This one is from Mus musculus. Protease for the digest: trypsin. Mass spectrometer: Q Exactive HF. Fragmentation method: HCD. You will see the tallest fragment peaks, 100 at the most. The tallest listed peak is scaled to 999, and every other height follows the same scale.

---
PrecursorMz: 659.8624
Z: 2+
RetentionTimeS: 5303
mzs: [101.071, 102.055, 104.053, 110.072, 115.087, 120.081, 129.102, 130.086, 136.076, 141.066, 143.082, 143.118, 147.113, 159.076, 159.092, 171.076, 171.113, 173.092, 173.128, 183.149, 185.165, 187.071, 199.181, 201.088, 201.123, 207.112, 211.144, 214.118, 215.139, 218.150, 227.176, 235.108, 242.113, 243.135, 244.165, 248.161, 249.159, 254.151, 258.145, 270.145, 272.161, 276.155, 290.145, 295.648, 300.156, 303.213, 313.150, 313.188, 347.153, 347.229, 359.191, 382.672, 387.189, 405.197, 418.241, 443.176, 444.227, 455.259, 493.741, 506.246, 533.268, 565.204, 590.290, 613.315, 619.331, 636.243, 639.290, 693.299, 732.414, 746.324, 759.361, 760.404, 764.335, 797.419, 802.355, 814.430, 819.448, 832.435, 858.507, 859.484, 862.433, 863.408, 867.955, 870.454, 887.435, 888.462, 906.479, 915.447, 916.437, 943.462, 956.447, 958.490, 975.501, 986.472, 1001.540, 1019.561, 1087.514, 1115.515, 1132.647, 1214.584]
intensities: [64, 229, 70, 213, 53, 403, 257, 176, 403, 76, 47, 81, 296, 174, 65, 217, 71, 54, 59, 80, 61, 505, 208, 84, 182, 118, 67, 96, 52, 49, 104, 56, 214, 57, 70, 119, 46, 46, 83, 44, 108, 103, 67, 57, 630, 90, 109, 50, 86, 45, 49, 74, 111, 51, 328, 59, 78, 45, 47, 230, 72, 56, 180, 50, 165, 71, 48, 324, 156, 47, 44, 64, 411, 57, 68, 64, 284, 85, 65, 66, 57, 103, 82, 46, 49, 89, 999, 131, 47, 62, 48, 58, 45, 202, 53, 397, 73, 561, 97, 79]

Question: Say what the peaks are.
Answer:
* 147.11 = y1+
* 276.16 = y2+
* 405.20 = y3+
* 506.25 = y4+
* 619.33 = y5+
* 732.41 = y6+
* 819.45 = y7+
* 906.48 = y8+
* 1019.56 = y9+
* 1132.65 = y10+
* 187.07 = b2+
* 300.16 = b3+
* 129.10 = y1-H2O+
* 130.09 = y1-NH3+
* 258.15 = y2-H2O+
* 387.19 = y3-H2O+
* 888.46 = y8-H2O+
* 159.08 = a2+
* 272.16 = a3+
* 102.06 = imm(E)

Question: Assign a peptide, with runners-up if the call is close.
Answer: GELLSSLLTEEK - almost certain, 99%
Apparently also in the isolation window: GDYFRYLAEVACGDDRK (3+, m/z 659.98): y2+ 303.21, y3+ 418.24, y4+ 533.27, y5+ 590.29, b5+ 639.29, y6+ 693.30, y7+ 764.34, b6+ 802.36, y8+ 863.41, b8+ 986.47, b9+ 1115.52, b10+ 1214.58